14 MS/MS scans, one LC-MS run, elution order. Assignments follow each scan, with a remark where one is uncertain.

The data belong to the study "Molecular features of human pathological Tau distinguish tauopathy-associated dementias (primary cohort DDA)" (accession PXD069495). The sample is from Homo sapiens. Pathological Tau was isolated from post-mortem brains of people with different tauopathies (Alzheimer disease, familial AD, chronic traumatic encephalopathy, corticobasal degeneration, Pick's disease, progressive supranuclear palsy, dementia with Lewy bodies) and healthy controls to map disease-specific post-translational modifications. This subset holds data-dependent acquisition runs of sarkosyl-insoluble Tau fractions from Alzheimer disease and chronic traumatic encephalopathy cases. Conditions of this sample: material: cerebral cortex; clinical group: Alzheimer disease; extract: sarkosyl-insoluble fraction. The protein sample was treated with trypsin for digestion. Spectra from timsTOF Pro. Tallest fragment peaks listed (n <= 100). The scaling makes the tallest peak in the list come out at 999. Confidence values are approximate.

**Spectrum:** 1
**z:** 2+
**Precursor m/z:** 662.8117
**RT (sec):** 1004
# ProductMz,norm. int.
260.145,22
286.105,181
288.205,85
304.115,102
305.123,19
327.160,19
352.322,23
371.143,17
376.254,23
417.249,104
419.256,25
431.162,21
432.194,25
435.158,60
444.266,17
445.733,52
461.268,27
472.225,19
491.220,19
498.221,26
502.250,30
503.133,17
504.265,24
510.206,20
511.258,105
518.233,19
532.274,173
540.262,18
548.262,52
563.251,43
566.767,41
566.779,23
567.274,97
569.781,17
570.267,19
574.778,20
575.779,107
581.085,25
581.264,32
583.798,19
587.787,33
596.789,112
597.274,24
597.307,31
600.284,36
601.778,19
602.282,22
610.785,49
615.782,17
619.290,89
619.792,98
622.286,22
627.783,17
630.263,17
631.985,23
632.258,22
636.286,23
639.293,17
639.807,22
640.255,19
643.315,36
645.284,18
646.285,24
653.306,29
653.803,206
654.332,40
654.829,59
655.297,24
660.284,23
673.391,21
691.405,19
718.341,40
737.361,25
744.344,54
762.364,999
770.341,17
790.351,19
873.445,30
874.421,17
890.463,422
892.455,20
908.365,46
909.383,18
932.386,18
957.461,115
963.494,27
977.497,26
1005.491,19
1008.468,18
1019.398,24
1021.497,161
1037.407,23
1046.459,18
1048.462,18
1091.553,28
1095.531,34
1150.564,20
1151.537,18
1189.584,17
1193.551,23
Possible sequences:
1. SSEMKTEDELR, 99%
Modified residues: none | Elemental formula: C52H89N15O23S | Cleavages seen: 8 of 10 | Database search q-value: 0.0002 | Taxon: Homo sapiens | Neutral mass: 1323.609 Da
Assignments: [(260.145, "MK internal"), (286.105, "b3-H2O"), (288.205, "y2"), (304.115, "b3"), (417.249, "y3"), (435.158, "b4"), (445.733, "y7++"), (502.250, "y8-H2O++"), (510.206, "b9-H2O++"), (511.258, "y8++"), (532.274, "y4"), (563.251, "b5"), (566.767, "y9-H2O++"), (575.779, "y9++"), (610.785, "y10-NH3++"), (619.290, "y10++"), (619.792, "y10++ isotope"), (643.315, "y5-H2O"), (646.285, "b6-H2O"), (653.803, "p-H2O++"), (744.344, "y6-H2O"), (762.364, "y6"), (873.445, "y7-NH3"), (890.463, "y7"), (908.365, "b8"), (1019.398, "b9-H2O"), (1021.497, "y8"), (1037.407, "b9")]

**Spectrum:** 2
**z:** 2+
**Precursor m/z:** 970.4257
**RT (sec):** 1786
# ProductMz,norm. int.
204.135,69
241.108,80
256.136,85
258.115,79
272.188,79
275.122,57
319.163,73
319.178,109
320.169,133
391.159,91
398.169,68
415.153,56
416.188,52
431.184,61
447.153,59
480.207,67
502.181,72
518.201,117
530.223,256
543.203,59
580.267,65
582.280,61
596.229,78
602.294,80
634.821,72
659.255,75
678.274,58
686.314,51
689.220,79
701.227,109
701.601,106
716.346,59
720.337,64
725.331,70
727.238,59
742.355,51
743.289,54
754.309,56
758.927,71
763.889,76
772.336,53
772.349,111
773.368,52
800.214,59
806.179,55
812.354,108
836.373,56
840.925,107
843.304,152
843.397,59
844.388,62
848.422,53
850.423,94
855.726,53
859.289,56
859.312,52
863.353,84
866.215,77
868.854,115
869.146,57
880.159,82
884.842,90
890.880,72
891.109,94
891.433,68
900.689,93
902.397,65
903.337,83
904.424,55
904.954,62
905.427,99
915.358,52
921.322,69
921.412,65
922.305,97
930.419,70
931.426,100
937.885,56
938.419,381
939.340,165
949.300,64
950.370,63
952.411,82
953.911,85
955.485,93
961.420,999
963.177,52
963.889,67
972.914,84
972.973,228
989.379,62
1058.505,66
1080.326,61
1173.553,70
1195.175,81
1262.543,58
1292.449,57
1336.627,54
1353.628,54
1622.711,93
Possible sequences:
1. EREDEIATM(+15.99)EC(+71.04)INN(+0.98)GK, 60%
Neutral mass: 1938.837 Da
Assignments: [(204.135, "y2"), (319.163, "y3"), (398.169, "b3-NH3"), (530.223, "b4"), (720.337, "y6"), (772.349, "b6"), (843.397, "b7"), (868.854, "b14++"), (961.420, "p-H2O++")]

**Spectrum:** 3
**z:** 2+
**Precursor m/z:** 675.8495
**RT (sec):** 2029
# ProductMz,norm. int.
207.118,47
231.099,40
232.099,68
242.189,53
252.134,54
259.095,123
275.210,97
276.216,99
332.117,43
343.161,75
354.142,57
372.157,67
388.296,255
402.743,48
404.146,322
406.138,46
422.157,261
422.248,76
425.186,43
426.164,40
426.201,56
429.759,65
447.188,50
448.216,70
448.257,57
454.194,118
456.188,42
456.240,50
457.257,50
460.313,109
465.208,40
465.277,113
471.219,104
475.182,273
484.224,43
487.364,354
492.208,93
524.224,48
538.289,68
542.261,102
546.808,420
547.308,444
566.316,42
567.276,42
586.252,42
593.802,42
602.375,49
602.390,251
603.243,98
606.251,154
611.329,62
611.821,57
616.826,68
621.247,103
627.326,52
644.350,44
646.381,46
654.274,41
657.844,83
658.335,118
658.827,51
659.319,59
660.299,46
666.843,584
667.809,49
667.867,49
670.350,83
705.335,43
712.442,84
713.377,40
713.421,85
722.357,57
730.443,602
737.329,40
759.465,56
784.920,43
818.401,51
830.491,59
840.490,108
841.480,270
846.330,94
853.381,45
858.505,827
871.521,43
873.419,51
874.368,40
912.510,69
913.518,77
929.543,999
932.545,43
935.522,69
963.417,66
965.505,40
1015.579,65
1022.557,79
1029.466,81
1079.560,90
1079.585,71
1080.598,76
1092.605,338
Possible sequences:
1. EEYAQQDVLKK, 99%
Modified residues: none | Elemental formula: C59H95N15O21 | Cleavages seen: 9 of 10 | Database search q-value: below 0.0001 | Taxon: Homo sapiens | Neutral mass: 1349.684 Da
Assignments: [(231.099, "a2"), (242.189, "LK internal"), (259.095, "b2"), (275.210, "y2"), (343.161, "QDV internal"), (388.296, "y3"), (404.146, "b3-H2O"), (422.157, "b3"), (429.759, "y7++"), (465.277, "y8++"), (471.219, "QQDV internal"), (475.182, "b4-H2O"), (487.364, "y4"), (492.208, "EYAQ internal"), (538.289, "y9-NH3++"), (546.808, "y9++"), (547.308, "y9++ isotope"), (593.802, "b10-H2O++"), (602.390, "y5"), (603.243, "b5-H2O"), (611.329, "y10++"), (621.247, "b5"), (666.843, "p-H2O++"), (712.442, "y6-H2O"), (713.421, "y6-NH3"), (730.443, "y6"), (840.490, "y7-H2O"), (841.480, "y7-NH3"), (846.330, "b7-H2O"), (858.505, "y7"), (912.510, "y8-NH3"), (913.518, "y8-NH3 isotope"), (929.543, "y8"), (963.417, "b8"), (1092.605, "y9")]

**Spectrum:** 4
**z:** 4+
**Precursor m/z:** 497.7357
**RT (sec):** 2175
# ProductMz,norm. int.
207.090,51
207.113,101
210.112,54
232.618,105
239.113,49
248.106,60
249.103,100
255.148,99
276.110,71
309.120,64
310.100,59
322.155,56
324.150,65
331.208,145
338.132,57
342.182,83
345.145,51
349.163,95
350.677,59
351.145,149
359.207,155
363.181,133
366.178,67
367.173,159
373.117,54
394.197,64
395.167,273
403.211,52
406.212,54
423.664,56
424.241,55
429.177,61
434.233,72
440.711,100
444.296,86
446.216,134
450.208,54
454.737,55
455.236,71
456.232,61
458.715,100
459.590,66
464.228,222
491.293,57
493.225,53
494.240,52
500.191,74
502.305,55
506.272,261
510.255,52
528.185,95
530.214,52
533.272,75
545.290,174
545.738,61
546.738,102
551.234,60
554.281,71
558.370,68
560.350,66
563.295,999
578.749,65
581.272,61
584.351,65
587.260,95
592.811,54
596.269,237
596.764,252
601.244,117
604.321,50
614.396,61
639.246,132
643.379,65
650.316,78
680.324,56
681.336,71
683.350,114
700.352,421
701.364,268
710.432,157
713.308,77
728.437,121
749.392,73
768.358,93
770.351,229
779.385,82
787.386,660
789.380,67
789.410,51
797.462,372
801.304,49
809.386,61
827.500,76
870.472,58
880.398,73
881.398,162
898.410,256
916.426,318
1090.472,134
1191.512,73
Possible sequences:
1. PQHTVSFTC(+71.04)ESHGFSPR, 99%
Modified residues: propionamide on C9 | Elemental formula: C86H126N26O27S | Cleavages seen: 12 of 16 | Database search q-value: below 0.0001 | Neutral mass: 1986.914 Da
Assignments: [(232.618, "b4++"), (239.113, "HT internal"), (255.148, "y2-NH3"), (342.182, "y3-NH3"), (349.163, "QHT-H2O internal"), (350.677, "y6++"), (359.207, "y3"), (363.181, "b3"), (367.173, "QHT internal"), (394.197, "y7++"), (440.711, "b8-H2O++"), (446.216, "b4-H2O"), (450.208, "y8-NH3++"), (458.715, "y8++"), (464.228, "b4"), (493.225, "p-H2O++++"), (506.272, "y4"), (528.185, "C(+71.04)ESH internal"), (545.290, "b5-H2O"), (545.738, "y9++"), (563.295, "b5"), (587.260, "y10-H2O++"), (596.269, "y10++"), (650.316, "b6"), (700.352, "y6"), (713.308, "b12++"), (770.351, "y7-NH3"), (779.385, "b7-H2O"), (787.386, "y7"), (881.398, "b8-NH3"), (898.410, "y8-H2O"), (916.426, "y8"), (1090.472, "y9"), (1191.512, "y10")]

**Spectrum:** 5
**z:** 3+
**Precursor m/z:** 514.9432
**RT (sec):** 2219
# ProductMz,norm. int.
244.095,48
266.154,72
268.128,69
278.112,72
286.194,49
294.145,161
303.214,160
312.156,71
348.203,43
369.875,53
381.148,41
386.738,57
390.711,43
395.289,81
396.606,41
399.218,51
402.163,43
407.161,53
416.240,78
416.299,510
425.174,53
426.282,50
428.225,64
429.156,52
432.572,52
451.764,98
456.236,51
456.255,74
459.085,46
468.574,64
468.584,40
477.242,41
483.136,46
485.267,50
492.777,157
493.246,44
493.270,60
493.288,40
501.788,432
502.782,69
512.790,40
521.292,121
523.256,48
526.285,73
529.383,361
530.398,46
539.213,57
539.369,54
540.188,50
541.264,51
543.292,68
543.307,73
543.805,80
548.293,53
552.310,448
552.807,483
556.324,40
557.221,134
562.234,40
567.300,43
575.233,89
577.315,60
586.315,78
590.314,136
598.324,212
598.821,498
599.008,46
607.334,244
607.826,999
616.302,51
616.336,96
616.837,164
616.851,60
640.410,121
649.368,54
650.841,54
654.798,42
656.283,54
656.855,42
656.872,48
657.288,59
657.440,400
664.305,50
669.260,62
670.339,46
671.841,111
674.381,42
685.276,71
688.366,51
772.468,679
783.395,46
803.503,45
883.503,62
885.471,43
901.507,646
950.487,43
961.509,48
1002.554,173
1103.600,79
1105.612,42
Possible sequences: no peptide assigned
Neutral mass: 1541.808 Da

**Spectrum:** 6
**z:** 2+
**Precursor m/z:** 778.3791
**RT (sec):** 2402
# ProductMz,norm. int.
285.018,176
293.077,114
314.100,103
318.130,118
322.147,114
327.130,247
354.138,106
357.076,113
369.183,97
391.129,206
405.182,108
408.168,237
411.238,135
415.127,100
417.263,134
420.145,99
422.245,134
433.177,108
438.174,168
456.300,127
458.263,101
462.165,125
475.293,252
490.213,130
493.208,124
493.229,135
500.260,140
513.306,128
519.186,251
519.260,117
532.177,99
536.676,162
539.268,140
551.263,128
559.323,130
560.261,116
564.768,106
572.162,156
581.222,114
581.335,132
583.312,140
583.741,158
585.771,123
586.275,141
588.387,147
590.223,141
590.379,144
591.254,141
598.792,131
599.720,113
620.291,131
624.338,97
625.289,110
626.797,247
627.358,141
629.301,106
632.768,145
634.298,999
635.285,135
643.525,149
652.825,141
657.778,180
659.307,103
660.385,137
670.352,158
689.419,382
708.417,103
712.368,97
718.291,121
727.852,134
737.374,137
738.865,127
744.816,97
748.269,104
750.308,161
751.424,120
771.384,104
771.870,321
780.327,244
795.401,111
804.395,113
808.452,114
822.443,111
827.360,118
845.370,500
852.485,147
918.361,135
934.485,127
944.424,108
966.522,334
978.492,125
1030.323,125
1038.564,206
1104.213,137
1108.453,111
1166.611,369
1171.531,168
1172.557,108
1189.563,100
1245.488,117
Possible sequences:
1. NM(+15.99)EQANYTIQSLK, 70%
Neutral mass: 1554.744 Da
Assignments: [(327.130, "b3-CH4SO"), (391.129, "b3"), (458.263, "y4-NH3"), (475.293, "y4"), (519.186, "b4"), (583.312, "y10++"), (590.223, "b5"), (689.419, "y6"), (852.485, "y7"), (966.522, "y8")]

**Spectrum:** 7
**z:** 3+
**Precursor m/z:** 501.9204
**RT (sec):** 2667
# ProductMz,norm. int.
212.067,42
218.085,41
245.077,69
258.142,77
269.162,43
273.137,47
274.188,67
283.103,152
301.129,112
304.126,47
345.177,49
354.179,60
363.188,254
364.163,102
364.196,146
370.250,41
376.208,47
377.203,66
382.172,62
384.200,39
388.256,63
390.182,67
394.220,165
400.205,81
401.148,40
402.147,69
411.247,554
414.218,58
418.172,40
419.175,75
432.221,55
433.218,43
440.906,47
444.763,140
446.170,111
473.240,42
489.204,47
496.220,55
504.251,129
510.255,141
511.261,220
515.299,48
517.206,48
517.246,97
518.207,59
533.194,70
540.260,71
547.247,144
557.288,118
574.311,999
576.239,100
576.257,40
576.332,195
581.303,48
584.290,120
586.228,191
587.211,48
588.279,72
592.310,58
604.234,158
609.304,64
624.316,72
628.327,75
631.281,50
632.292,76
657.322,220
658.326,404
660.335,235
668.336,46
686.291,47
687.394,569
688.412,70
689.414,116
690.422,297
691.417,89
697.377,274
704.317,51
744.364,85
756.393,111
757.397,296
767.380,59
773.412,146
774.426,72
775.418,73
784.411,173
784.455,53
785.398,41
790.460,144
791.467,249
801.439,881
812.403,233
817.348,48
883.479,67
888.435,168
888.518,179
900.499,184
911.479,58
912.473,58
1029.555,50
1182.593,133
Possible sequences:
1. D(-18.01)AYSGGAVNLYHVR, 60%
2. DAYS(-18.01)GGAVNLYHVR, 25%
The site of the modification is ambiguous.
Taxon: Homo sapiens | Neutral mass: 1502.739 Da
Assignments under the best match: [(274.188, "y2"), (304.126, "a3"), (394.220, "y3-NH3"), (401.148, "b4-H2O"), (411.247, "y3"), (533.194, "b6"), (557.288, "y4-NH3"), (574.311, "y4"), (576.239, "a7"), (586.228, "b7-H2O"), (604.234, "b7"), (668.336, "y12++"), (687.394, "y5"), (784.411, "y6-NH3"), (801.439, "y6"), (817.348, "b9"), (883.479, "y7-NH3"), (900.499, "y7")]

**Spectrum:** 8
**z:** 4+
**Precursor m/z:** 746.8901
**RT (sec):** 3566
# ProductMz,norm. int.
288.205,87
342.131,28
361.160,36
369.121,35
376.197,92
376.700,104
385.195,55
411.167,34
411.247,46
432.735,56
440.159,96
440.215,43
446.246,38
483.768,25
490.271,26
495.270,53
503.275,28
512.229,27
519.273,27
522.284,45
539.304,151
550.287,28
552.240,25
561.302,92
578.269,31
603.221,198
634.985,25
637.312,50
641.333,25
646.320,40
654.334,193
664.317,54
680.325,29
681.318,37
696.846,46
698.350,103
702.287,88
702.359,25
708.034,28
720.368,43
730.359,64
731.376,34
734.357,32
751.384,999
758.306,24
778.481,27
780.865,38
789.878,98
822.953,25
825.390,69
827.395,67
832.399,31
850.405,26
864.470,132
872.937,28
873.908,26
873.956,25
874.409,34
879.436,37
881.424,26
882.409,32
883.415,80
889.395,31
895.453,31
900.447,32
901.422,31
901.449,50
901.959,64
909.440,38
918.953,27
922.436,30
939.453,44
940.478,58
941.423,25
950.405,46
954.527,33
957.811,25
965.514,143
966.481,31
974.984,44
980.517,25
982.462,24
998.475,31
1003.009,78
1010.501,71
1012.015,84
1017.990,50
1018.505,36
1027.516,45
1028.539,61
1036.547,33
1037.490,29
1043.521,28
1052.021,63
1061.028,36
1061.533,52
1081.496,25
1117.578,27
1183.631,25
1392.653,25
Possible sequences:
1. LATPEDKQDIDKQYVGFATLPN(+0.98)QVHR, 90%
Modified residues: deamidation on N22 | Elemental formula: C132H206N36O43 | Cleavages seen: 12 of 25 | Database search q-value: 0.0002 | Taxon: Homo sapiens | Neutral mass: 2983.531 Da
Assignments: [(342.131, "PED internal"), (376.197, "y6++"), (411.247, "y3"), (432.735, "y7++"), (440.215, "PN(+0.98)QV internal"), (522.284, "y4-NH3"), (539.304, "y4"), (637.312, "y5-NH3"), (654.334, "y5"), (734.357, "y6-NH3"), (751.384, "y6"), (864.470, "y7"), (872.937, "b15++"), (900.447, "y23+++"), (901.449, "b16++"), (901.959, "b16++ isotope"), (957.811, "y25+++"), (965.514, "y8"), (966.481, "b17-NH3++"), (974.984, "b17++"), (998.475, "b9"), (1010.501, "b18++"), (1036.547, "y9"), (1052.021, "b19-H2O++"), (1061.028, "b19++"), (1061.533, "b19++ isotope"), (1117.578, "b20++"), (1183.631, "y10")]

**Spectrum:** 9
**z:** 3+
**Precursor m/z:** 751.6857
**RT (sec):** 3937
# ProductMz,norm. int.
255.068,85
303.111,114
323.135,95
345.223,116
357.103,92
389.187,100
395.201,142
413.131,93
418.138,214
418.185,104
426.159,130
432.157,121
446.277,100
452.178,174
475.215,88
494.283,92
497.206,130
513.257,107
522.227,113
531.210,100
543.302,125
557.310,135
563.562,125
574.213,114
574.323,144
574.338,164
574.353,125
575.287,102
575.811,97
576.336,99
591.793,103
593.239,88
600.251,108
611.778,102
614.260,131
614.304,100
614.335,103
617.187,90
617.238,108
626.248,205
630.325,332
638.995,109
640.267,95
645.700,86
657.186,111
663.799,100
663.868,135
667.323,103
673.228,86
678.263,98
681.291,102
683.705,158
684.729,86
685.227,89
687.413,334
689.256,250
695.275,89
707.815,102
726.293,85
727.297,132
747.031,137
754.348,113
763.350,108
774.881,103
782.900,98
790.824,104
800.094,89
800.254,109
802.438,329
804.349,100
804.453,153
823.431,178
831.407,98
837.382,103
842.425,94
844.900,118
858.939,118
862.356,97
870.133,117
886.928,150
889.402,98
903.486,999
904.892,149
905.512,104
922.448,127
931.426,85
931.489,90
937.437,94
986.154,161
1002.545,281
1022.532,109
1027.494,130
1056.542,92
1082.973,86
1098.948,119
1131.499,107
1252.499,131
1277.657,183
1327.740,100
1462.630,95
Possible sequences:
1. GDVC(+71.04)QDC(+71.04)IQM(+15.99)VTDIQTAVR, 99%
Modified residues: propionamide on C4, propionamide on C7 and oxidation on M10 | Elemental formula: C90H153N27O34S3 | Cleavages seen: 9 of 18 | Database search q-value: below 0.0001 | Taxon: Homo sapiens | Neutral mass: 2252.035 Da
Assignments: [(345.223, "y3"), (389.187, "IQM(+15.99) internal"), (418.138, "C(+71.04)QD internal"), (446.277, "y4"), (557.310, "y5-NH3"), (574.338, "y5"), (630.325, "y11-H2O++"), (687.413, "y6"), (689.256, "b6"), (782.900, "y13++"), (802.438, "y7"), (831.407, "y14-H2O++"), (903.486, "y8"), (1002.545, "y9"), (1277.657, "y11")]

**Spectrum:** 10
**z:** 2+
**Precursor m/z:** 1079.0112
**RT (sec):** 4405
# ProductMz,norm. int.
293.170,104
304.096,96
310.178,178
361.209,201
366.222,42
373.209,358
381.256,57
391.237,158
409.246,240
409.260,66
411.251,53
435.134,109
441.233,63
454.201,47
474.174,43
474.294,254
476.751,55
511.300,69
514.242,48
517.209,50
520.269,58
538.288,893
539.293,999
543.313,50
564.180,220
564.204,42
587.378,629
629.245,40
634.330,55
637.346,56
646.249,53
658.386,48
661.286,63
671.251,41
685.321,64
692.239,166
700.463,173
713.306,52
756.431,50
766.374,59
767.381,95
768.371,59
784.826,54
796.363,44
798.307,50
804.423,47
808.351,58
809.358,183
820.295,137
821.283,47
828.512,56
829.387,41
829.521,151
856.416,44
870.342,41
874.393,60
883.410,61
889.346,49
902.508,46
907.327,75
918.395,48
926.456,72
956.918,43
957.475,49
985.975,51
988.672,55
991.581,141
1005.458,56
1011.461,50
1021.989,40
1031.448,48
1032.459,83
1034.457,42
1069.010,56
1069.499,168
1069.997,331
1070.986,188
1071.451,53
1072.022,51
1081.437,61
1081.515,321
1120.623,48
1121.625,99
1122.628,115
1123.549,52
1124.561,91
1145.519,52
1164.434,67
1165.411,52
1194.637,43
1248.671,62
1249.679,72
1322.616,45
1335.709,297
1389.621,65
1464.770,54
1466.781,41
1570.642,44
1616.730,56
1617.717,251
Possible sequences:
1. C(+71.04)EMEQQSQEYQILLDVK with an M+2 precursor, 99%
Modified residues: propionamide on C1 | Elemental formula: C91H147N23O33S2 | Cleavages seen: 13 of 16 | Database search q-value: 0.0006 | Taxon: Homo sapiens | Neutral mass: 2156.008 Da (M+2 peak)
Assignments: [(304.096, "b2"), (361.209, "y3"), (435.134, "b3"), (474.294, "y4"), (517.209, "MEQQ internal"), (564.180, "b4"), (587.378, "y5"), (692.239, "b5"), (700.463, "y6"), (820.295, "b6"), (828.512, "y7"), (829.521, "y7 isotope"), (907.327, "b7"), (926.456, "y15++"), (991.581, "y8"), (1069.010, "p-H2O++"), (1069.499, "p-NH3++"), (1069.997, "p-NH3++ isotope"), (1120.623, "y9"), (1121.625, "y9 isotope"), (1122.628, "y9 2nd isotope"), (1164.434, "b9"), (1248.671, "y10"), (1249.679, "y10 isotope"), (1335.709, "y11")]

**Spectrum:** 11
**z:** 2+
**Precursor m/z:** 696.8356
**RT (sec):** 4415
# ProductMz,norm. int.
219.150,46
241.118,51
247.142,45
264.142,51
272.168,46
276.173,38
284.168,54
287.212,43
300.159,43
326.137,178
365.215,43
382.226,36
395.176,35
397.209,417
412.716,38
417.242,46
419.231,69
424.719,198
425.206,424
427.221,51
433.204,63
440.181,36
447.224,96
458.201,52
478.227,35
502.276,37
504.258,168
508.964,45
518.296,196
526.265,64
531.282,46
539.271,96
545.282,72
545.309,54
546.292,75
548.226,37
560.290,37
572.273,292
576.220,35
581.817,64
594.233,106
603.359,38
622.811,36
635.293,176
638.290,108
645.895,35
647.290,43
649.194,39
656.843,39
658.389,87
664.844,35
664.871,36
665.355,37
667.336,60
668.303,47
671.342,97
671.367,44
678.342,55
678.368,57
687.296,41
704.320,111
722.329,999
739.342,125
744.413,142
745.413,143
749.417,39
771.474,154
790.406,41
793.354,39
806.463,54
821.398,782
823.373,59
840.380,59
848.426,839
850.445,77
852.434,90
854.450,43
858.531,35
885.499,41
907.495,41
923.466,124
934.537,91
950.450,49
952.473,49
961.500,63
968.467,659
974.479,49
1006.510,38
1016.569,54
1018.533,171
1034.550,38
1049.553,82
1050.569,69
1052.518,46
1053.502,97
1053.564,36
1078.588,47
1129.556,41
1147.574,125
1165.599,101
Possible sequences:
1. (-18.01)-EVDVFVSMGYHK, 75%
Neutral mass: 1391.657 Da
Assignments: [(284.168, "y2"), (326.137, "b3"), (397.209, "a4"), (425.206, "b4"), (504.258, "y4"), (572.273, "b5"), (635.293, "y5"), (671.342, "b6"), (704.320, "y6-H2O"), (722.329, "y6"), (821.398, "y7"), (950.450, "y8-H2O"), (968.467, "y8")]

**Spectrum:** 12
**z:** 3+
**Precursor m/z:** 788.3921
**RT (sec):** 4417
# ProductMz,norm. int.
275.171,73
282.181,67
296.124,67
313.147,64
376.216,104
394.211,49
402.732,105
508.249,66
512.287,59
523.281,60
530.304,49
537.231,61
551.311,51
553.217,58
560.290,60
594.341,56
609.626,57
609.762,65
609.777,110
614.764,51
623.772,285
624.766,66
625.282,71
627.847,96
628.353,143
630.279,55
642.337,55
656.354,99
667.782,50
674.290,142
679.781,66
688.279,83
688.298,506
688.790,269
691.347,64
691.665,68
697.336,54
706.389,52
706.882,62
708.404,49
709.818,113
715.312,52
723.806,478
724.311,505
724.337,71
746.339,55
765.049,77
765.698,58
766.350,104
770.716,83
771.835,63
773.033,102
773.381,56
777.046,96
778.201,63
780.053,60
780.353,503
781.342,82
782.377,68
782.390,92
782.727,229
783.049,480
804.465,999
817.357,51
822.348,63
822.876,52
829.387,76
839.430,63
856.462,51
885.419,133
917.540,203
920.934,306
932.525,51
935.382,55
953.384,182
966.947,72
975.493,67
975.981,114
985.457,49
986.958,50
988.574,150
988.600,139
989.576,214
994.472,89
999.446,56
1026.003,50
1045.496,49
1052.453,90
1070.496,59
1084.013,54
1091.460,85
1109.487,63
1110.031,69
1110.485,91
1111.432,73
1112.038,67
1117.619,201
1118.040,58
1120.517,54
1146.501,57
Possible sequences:
1. KGET(-18.01)FSC(+71.04)M(+15.99)VGHEALPLAFTQK, 40%
2. KGETFS(-18.01)C(+71.04)M(+15.99)VGHEALPLAFTQK, 30%
3. KGE(-18.01)TFSC(+71.04)M(+15.99)VGHEALPLAFTQK, 20%
The site of the modification is ambiguous.
Neutral mass: 2362.154 Da
Assignments under the best match: [(275.171, "y2"), (282.181, "ALP internal"), (376.216, "y3"), (402.732, "y7++"), (523.281, "y4"), (614.764, "b11-H2O++"), (623.772, "b11++"), (627.847, "y11++"), (628.353, "y11++ isotope"), (656.354, "y12++"), (679.781, "b12-NH3++"), (688.298, "b12++"), (723.806, "b13++"), (724.311, "b13++ isotope"), (771.835, "b14-NH3++"), (780.353, "b14++"), (782.390, "p-H2O+++"), (782.727, "p-NH3+++"), (804.465, "y7"), (885.419, "b16++"), (917.540, "y8"), (920.934, "b17++"), (935.382, "b8-H2O"), (953.384, "b8"), (985.457, "b18-H2O++"), (988.574, "y9"), (994.472, "b18++"), (1052.453, "b9"), (1091.460, "b10-H2O"), (1109.487, "b10"), (1117.619, "y10"), (1118.040, "y20++")]

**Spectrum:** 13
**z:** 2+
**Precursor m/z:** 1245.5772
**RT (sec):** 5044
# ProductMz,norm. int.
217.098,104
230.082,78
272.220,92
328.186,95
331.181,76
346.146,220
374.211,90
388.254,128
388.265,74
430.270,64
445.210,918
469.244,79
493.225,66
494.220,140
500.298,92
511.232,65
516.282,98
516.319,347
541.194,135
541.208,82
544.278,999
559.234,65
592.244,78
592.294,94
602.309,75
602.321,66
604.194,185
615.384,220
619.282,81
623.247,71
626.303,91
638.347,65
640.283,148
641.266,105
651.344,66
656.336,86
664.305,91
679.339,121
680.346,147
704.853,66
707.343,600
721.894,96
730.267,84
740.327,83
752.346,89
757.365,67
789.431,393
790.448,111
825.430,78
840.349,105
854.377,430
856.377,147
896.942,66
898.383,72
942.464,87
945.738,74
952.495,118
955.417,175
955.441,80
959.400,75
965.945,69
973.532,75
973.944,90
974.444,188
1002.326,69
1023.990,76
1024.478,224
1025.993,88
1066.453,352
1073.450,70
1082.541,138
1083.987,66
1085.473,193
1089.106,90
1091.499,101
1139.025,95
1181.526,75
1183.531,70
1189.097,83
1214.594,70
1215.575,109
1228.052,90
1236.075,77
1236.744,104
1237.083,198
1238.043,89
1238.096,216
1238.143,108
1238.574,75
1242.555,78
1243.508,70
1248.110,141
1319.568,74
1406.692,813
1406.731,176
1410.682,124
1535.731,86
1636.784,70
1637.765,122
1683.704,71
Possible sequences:
1. (+27.99)-GFEVVYMTEPIDEYC(+71.04)VQQLK, 85%
Modified residues: formylation on the N-terminus and propionamide on C15 | Elemental formula: C112H168N24O36S2 | Cleavages seen: 10 of 19 | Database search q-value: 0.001 | Neutral mass: 2489.140 Da
Assignments: [(328.186, "EVV internal"), (388.254, "y3"), (516.319, "y4"), (615.384, "y5"), (789.431, "y6"), (854.377, "b7"), (952.495, "y7"), (955.417, "b8"), (965.945, "y15++"), (1066.453, "b9-H2O"), (1181.526, "b10"), (1237.083, "p-NH3++"), (1406.692, "y11"), (1535.731, "y12"), (1636.784, "y13"), (1683.704, "b14-H2O")]

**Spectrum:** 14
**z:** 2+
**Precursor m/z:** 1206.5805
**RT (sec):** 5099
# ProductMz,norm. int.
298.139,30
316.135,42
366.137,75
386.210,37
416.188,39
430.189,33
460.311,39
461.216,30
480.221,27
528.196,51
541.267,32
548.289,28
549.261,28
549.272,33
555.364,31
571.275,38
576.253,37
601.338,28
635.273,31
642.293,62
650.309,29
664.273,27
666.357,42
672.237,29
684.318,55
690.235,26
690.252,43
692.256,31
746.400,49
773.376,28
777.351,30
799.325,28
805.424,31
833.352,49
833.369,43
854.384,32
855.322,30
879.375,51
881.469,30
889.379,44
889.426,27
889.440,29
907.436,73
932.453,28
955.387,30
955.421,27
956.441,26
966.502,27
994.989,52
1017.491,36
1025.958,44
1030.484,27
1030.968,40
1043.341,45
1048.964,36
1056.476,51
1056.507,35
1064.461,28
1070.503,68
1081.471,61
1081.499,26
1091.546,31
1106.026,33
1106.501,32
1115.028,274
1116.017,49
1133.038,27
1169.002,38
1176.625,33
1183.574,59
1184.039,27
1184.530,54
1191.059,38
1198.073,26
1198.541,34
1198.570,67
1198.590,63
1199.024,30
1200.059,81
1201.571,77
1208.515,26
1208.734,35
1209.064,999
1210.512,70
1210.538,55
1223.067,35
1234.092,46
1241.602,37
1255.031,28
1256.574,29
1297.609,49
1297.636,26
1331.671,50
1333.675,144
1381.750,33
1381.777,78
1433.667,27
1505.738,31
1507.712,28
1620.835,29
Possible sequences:
1. ETTFN(+0.98)SLLC(+71.04)PSGGEVSEELSLK, 30%
Neutral mass: 2411.146 Da
Assignments: [(460.311, "y4"), (805.424, "y7"), (889.426, "b8-H2O"), (907.436, "b8"), (1064.461, "b9-NH3"), (1081.499, "b9"), (1091.546, "y20++"), (1133.038, "y21-H2O++"), (1198.073, "p-NH3++"), (1198.570, "p-NH3++ isotope"), (1331.671, "y13"), (1505.738, "y14")]